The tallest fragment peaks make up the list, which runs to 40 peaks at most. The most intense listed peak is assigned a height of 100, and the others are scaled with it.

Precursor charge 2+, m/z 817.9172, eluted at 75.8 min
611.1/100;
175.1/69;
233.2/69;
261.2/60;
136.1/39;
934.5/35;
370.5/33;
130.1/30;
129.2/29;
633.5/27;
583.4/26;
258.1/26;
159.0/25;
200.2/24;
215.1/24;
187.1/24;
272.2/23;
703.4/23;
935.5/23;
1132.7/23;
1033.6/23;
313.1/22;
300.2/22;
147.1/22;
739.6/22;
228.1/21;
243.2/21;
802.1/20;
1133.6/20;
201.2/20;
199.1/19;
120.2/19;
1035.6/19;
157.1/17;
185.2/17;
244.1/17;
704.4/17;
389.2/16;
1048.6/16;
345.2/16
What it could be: {"FLLENTDVANEIEK": "high"}
Formula: C72H115N17O26 | Precursor error: -0.0 ppm | Share of listed intensity explained: 28% | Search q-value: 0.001 | From protein: Protein RecA (recA, Q59560) | Taxon: Mycolicibacterium smegmatis | Residues whose order the peaks leave open: F1-L2, L3-E4, N5-V8, A9-E11, I12-E13
What each peak is:
129.2 y_1-H2O+
147.1 y_1+
233.2 a_2+
243.2 b_2-H2O+
258.1 y_2-H2O+
261.2 b_2+
389.2 y_3+
703.4 y_6+
1132.7 y_10+
1133.6 y_10+ isotope

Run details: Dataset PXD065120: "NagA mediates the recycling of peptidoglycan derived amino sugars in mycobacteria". Species of origin: Mycolicibacterium smegmatis. Sample conditions: material: whole cells; medium: Middlebrook 7H9; time: mid-exponential phase (OD600 0.8); genotype: wild type. Proteins were digested with trypsin. The measurements were made on Orbitrap Fusion. Fragment tolerance: 0.5 m/z.